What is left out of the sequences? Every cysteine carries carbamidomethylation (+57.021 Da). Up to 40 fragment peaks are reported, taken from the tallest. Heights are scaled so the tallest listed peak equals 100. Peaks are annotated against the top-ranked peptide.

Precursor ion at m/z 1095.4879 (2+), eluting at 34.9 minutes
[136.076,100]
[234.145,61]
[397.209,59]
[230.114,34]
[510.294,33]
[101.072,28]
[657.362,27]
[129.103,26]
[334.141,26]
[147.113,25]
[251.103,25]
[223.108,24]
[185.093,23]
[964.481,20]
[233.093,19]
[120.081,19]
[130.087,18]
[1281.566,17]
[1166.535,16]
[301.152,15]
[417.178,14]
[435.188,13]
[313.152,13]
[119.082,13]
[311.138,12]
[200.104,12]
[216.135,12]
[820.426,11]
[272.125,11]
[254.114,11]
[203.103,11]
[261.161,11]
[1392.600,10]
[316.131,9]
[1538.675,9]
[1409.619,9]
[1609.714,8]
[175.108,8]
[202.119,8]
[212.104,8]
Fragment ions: y1 +K at 147.113 | y2 +S at 234.145 | y3 +Y at 397.209 | y4 +L at 510.294 | y5 +F at 657.362 | y6 +Y at 820.426 | y8 +GS at 964.481 | y10 +SD at 1166.535 | y11 +D at 1281.566 | y12 +Q at 1409.619 | y13 +Q(deam) at 1538.675 | y14 +A at 1609.714 | b2 +YS at 251.103 | y1-H2O at 129.103 | y1-NH3 at 130.087 | y2-H2O at 216.135 | y12-NH3 at 1392.600 | b2-H2O at 233.093 | b3-H2O at 334.141 | b4-H2O at 435.188 | a2 at 223.108 | internal TT-CO at 175.108 | internal TT-H2O at 185.093 | internal QA at 200.104 | internal TQ-CO at 202.119 | internal TT at 203.103 | internal TQ-H2O at 212.104 | internal TQ at 230.114 | internal FL at 261.161 | internal TQA at 301.152 | internal YF at 311.138 | immonium Q at 101.072 | immonium F at 120.081 | immonium Y at 136.076
Top candidate: YSTTQAQ(deam)QDSDGSYFLYSK
Assignment confidence: 95%
Formula: C96H136N22O37
Precursor mass error: +8.0 ppm
Share of listed intensity explained: 91%
Bonds covered: 13 of 18
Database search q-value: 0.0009

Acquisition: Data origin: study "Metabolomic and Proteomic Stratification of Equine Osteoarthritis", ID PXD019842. The sample originates from Equus caballus. The peptides come from proteins digested with trypsin. Instrument for these spectra: Q Exactive.